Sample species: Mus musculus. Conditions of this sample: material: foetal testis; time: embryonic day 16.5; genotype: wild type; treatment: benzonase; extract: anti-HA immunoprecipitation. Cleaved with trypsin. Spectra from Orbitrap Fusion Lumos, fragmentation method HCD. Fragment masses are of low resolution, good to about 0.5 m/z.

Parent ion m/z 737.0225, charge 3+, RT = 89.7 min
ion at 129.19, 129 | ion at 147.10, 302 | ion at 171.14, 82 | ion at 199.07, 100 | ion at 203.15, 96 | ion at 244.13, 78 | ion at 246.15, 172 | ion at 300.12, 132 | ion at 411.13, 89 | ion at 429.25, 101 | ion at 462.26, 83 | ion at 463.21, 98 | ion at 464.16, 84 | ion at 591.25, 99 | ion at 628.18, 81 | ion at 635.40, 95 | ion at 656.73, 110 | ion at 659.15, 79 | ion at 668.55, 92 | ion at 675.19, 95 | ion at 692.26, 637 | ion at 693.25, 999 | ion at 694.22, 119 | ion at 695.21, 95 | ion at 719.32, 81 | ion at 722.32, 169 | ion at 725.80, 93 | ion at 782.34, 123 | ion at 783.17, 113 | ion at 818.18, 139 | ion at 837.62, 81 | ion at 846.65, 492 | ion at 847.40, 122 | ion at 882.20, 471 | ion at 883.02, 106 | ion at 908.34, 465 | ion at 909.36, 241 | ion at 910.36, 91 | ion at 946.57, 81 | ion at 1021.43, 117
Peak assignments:
* 147.10 = y1+ +K
* 246.15 = y2+ +V
* 462.26 = y4+ +TD
* 591.25 = y5+ +E
* 722.32 = y6+ +M
* 908.34 = y8+ +GE
* 1021.43 = y9+ +L
* 668.55 = y12++ +KSV
* 725.80 = y13++ +D
* 782.34 = y14++ +L
* 818.18 = y15++ +A
* 846.65 = y16++ +G
* 882.20 = y17++ +A
* 946.57 = y18++ +E
* 837.62 = y16-H2O++
* 199.07 = b2-H2O+
* 300.12 = b3-H2O+
* 628.18 = b7-H2O+
* 909.36 = y8+ isotope
Ranked matches:
#1 ESTEAGALDKSVLGEMETDVK, secure
Modifications: none | Molecular formula: C91H153N23O38S | Intensity explained: 50% | Bond coverage: 14 of 20 | Species: Mus musculus | Measured neutral mass: 2208.046 Da | Order taken from the database: E1-T3, K10-V12, G14-E15, T18-D19